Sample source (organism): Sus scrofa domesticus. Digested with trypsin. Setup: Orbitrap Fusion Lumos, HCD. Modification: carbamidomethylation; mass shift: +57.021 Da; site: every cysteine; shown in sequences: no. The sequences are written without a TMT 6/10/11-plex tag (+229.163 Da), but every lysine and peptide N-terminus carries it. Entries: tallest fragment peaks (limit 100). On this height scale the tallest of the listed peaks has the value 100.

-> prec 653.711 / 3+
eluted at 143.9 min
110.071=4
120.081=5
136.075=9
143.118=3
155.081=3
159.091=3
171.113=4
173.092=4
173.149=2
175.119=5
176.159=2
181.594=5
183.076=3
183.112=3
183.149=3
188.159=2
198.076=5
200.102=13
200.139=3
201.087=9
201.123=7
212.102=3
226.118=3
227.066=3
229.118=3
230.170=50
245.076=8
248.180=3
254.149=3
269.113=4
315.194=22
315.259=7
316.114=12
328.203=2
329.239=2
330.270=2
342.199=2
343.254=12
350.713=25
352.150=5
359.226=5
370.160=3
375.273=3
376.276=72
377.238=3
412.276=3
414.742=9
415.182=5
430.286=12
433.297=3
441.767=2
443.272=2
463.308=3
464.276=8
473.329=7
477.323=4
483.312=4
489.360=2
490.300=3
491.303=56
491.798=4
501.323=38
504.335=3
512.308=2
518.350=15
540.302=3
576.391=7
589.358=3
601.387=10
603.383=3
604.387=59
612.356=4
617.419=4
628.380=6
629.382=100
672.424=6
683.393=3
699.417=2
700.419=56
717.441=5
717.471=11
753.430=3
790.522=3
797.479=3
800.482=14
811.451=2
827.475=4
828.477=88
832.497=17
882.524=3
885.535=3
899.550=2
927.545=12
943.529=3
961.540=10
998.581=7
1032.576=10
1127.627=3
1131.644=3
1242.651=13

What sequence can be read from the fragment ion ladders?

Precursor: m/z 653.711; charge: 3+; neutral mass: 1958.111 Da.

y series, read from the C-terminus, starting from water plus a proton (19.018):
y1 376.276: +357.258 = K(+229.16)
y2 491.303: +115.027 = D
y3 604.387: +113.084 = L/I
y4 717.471: +113.084 = L/I
y5 832.497: +115.026 = D
y6 961.540: +129.043 = E
y7 1032.576: +71.036 = A
y8 1131.644: +99.068 = V
What is left from the last y ion to MH+: 827.47 = residues not identified by this step

Series: b; read from: N-terminus; start: a proton (1.007):
b1 343.254: +342.247 = L/I with the terminal +229.16
b2 430.286: +87.032 = S
b3 501.323: +71.037 = A
b4 629.382: +128.059 = Q
b5 700.419: +71.037 = A
b6 828.477: +128.058 = Q
b7 927.545: +99.068 = V
b8 998.581: +71.036 = A
b9 1127.627: +129.046 = E
b10 1242.651: +115.024 = D

The matched peptide is LSAQAQVAEDILDK, calculated mass 1958.109 Da. Note that the steps do not separate L from I.

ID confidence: secure, 99%
Ions assigned: 143.12 (internal VA-28); 171.11 (internal VA); 173.09 (internal AE-28); 183.08 (internal AE-18); 200.10 (internal AQ); 201.09 (internal AE); 201.12 (internal DI-28); 227.07 (internal ED-18); 229.12 (internal DI); 230.17 (cleaved tag); 245.08 (internal ED); 315.26 (a1); 316.11 (internal AED); 342.20 (internal DIL); 343.25 (b1); 376.28 (y1); 412.28 (b2-18); 415.18 (internal VAED); 430.29 (b2); 473.33 (a3); 483.31 (b3-18); 491.30 (y2); 501.32 (b3); 601.39 (a4); 604.39 (y3); 612.36 (b4-17); 629.38 (b4); 672.42 (a5); 683.39 (b5-17); 700.42 (b5); 717.47 (y4); 800.48 (a6); 811.45 (b6-17); 828.48 (b6); 832.50 (y5); 899.55 (a7); 927.55 (b7); 943.53 (y6-18); 961.54 (y6); 998.58 (b8); 1032.58 (y7); 1127.63 (b9); 1131.64 (y8); 1242.65 (b10)